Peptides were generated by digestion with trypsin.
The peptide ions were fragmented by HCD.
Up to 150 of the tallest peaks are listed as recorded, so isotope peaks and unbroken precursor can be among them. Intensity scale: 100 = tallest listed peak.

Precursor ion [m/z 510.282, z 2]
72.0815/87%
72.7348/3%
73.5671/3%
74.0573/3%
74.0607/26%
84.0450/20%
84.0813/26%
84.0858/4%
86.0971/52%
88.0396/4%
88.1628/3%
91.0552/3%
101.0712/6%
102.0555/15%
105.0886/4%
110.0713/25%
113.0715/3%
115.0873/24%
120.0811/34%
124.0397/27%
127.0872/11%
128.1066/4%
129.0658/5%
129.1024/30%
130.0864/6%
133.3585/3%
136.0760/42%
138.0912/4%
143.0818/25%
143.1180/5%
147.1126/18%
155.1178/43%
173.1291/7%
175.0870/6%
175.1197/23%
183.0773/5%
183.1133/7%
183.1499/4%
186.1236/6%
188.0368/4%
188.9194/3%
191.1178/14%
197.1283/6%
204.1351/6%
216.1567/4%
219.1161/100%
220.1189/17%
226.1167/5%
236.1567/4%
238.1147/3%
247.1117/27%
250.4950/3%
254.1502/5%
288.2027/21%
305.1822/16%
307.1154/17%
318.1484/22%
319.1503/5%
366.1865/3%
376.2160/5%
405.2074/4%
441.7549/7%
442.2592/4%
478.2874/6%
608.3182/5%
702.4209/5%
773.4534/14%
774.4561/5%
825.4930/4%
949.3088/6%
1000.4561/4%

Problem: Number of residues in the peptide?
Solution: 10 residues long.

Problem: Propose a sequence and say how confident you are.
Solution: {"M[+15.9949]VAVNLATGK": "near certain, 99%"}

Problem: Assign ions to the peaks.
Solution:
- imm. V, 72.0815
- imm. T, 74.0607
- imm. K-NH3, 84.0813
- imm. L/I, 86.0971
- y1-H2O, 129.1024
- y1-NH3, 130.0864
- y1, 147.1126
- b2-CH4SO, 183.1133
- y2-H2O, 186.1236
- y2, 204.1351
- a2, 219.1161
- a2 isotope, 220.1189
- b2, 247.1117
- b3-CH4SO, 254.1502
- y3, 305.1822
- b3, 318.1484
- b3 isotope, 319.1503
- y4, 376.2160
- y7, 702.4209
- y8, 773.4534
- y8 isotope, 774.4561

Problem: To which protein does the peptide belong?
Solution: RNA-binding protein 6 (RBM6, P78332), residues 732 to 741.

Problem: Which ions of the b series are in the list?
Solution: b2 and b3.

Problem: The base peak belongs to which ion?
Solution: The m/z 219.1161 peak is a2, meaning the first 2 residues (MV), charge 1+, minus CO.

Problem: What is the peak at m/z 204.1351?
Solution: You are looking at y2 at m/z 204.1351, which corresponds to the last 2 residues (GK), charge 1+.